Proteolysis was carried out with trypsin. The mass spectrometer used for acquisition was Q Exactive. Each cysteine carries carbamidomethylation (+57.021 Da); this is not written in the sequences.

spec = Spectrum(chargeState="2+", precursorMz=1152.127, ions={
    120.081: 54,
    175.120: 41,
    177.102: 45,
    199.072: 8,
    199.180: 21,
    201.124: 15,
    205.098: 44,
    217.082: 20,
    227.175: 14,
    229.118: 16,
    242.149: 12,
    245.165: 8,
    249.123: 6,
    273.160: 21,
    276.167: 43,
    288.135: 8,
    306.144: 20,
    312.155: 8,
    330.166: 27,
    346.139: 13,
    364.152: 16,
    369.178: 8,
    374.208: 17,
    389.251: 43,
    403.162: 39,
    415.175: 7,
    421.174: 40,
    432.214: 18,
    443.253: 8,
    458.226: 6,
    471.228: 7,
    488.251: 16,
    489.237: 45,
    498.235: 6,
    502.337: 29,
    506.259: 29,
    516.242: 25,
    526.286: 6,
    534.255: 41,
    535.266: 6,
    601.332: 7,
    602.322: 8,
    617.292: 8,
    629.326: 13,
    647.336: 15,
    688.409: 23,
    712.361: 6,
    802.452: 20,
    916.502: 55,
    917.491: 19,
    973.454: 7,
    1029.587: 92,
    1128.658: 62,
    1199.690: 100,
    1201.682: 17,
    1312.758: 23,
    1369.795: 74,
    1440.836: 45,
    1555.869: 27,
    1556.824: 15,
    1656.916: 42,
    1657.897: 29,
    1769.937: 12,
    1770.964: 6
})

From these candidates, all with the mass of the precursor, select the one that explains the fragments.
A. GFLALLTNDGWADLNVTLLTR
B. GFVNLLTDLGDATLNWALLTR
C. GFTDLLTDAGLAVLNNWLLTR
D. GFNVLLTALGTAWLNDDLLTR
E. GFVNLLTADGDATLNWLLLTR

Result: C, GFTDLLTDAGLAVLNNWLLTR. Matched fragment ions of the b and y series: 5 for A, 5 for B, 20 for C, 5 for D and 5 for E.

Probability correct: 99%
Fragment matches:
  175.120 y1
  276.167 y2
  389.251 y3
  502.337 y4
  688.409 y5
  802.452 y6
  916.502 y7
  1029.587 y8
  1128.658 y9
  1199.690 y10
  1312.758 y11
  1369.795 y12
  1440.836 y13
  1555.869 y14
  1656.916 y15
  205.098 b2
  306.144 b3
  421.174 b4
  534.255 b5
  647.336 b6
  288.135 b3-H2O
  403.162 b4-H2O
  516.242 b5-H2O
  629.326 b6-H2O
  973.454 b10-H2O
  177.102 a2
  506.259 a5
  199.072 int TD-H2O
  199.180 int LL-CO
  201.124 int DL-CO
  217.082 int TD
  227.175 int LL
  229.118 int DL
  242.149 int AGL
  249.123 int FT
  312.155 int TDL-H2O
  330.166 int TDL
  346.139 int FTD-H2O
  364.152 int FTD
  415.175 int NNW
  443.253 int TDLL
  120.081 immonium F